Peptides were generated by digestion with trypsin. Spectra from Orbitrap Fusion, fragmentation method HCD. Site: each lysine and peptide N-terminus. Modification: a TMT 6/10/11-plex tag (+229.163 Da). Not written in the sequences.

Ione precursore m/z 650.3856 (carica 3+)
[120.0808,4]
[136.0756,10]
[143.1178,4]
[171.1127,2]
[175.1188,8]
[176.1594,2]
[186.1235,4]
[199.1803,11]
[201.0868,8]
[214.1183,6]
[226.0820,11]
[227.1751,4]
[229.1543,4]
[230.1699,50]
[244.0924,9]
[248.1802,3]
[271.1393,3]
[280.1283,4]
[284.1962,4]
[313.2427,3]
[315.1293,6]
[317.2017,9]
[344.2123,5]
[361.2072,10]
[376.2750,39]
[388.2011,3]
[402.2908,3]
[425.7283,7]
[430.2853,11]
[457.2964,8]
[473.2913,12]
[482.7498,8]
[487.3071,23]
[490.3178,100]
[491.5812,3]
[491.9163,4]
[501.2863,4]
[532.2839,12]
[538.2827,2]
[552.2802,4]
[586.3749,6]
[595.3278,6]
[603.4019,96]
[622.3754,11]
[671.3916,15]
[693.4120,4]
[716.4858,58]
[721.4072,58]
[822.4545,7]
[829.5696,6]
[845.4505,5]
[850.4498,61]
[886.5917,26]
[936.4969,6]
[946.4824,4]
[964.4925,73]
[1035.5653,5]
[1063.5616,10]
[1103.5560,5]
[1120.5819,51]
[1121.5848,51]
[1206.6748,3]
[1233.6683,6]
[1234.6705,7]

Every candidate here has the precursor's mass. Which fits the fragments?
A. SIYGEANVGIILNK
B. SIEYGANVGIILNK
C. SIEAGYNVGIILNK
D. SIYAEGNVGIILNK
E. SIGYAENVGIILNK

SIGYAENVGIILNK, option E.

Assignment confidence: 99%
Fragment matches: Y immonium (136.0756); IG-CO internal (143.1178); IG internal (171.1127); NV-CO internal (186.1235); II-CO internal (199.1803); AE internal (201.0868); NV internal (214.1183); EN-H2O internal (226.0820); II internal (227.1751); intact tag (230.1699); EN internal (244.0924); NVG internal (271.1393); GII internal (284.1962); AEN internal (315.1293); b1 (317.2017); y1 (376.2750); a2 (402.2908); b2 (430.2853); y2-NH3 (473.2913); b3 (487.3071); y2 (490.3178); y3-NH3 (586.3749); y3 (603.4019); a5 (693.4120); y4 (716.4858); b5 (721.4072); a6 (822.4545); y5 (829.5696); b6 (850.4498); y6 (886.5917); a7 (936.4969); b7-H2O (946.4824); b7 (964.4925); a8 (1035.5653); b8 (1063.5616); b9-NH3 (1103.5560); b9 (1120.5819); b9 M+1 (1121.5848); b10 (1233.6683); b10 M+1 (1234.6705)